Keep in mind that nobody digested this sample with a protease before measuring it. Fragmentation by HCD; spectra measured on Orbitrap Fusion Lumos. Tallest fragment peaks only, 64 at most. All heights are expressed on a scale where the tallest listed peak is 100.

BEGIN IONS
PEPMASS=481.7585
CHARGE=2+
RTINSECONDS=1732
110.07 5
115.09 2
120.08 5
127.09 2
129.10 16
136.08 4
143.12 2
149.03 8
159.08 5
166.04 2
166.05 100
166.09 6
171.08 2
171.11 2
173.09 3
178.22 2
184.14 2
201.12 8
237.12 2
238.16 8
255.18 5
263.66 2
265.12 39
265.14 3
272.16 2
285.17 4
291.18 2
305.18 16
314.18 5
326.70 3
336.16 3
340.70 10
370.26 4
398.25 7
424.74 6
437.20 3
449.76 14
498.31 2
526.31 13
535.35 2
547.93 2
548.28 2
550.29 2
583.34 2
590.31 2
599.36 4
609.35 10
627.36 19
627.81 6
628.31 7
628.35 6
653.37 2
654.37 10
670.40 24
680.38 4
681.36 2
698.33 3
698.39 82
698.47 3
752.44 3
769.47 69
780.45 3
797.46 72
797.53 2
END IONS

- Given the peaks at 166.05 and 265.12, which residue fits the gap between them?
  Spacing 99.07 -> valine (V), residue mass 99.07.

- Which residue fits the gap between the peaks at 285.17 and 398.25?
  The interval measures 113.08 and matches leucine or isoleucine (L/I), residue mass 113.08.

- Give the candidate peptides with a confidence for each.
  1) RQIQTAVM[+15.9949] | very high, 99%

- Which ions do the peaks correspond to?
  {"int AV-CO": 143.12, "y1": 166.05, "int AV": 171.11, "int TA": 173.09, "y2-CH4SO": 201.12, "b4++": 263.66, "y2": 265.12, "y3-CH4SO": 272.16, "b2": 285.17, "b5-H2O++": 305.18, "b5++": 314.18, "y3": 336.16, "b6-H2O++": 340.70, "a3": 370.26, "b3": 398.25, "y4": 437.20, "prec-CH4SO++": 449.76, "a4": 498.31, "b4": 526.31, "a5": 599.36, "b5-H2O": 609.35, "b5": 627.36, "a6": 670.40, "b6-H2O": 680.38, "b6-NH3": 681.36, "b6": 698.39, "a7": 769.47, "b7": 797.46}

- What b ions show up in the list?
  b2, b3, b4, b5, b6 and b7.